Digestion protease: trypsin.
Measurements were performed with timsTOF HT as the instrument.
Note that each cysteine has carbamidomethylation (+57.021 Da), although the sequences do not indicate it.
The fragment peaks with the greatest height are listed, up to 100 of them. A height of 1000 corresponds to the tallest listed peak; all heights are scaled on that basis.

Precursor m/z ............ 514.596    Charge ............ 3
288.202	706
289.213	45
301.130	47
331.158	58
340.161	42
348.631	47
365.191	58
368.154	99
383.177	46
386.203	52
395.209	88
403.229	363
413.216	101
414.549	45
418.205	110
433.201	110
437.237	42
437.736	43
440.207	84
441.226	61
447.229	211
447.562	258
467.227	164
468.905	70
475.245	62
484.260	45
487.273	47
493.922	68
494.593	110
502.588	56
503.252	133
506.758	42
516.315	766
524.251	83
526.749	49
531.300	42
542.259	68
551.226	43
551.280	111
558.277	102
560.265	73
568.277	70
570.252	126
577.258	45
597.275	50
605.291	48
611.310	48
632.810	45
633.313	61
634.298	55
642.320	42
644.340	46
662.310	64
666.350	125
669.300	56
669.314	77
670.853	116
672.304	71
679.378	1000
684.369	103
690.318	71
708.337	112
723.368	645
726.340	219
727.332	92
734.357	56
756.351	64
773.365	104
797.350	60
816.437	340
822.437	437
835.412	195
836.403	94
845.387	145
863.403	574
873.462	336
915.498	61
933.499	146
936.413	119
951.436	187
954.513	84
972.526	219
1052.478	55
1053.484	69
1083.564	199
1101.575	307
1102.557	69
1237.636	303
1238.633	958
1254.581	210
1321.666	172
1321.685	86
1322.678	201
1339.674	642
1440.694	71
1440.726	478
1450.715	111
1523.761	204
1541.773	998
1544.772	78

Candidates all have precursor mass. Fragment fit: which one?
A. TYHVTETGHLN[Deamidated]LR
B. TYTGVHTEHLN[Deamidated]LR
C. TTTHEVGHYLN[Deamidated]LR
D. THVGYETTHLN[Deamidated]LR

C (TTTHEVGHYLN[Deamidated]LR).

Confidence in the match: 99%
Ion assignments: 288.20 y2 +LR | 403.23 y3 +N[Deamidated] | 516.32 y4 +L | 679.38 y5 +Y | 816.44 y6 +H | 873.46 y7 +G | 437.24 y7(2+) | 972.53 y8 +V | 1101.58 y9 +E | 551.28 y9(2+) | 1238.63 y10 +H | 1339.67 y11 +T | 447.23 y11(3+) | 1440.73 y12 +T | 570.25 b5 | 669.31 b6 +V | 726.34 b7 +G | 863.40 b8 +H | 1254.58 b11 +YLN[Deamidated] | 386.20 y3-17 | 1083.56 y9-18 | 611.31 y10-17(2+) | 1321.67 y11-18 | 708.34 b7-18 | 845.39 b8-18 | 542.26 a5 | 835.41 a8 | 1541.77 parent | 301.13 int. HY | 340.16 int. TTH | 368.15 int. THE | 467.23 int. THEV | 437.74 y7(2+) iso1 | 447.56 y11(3+) iso1 | 1322.68 y11-18 iso1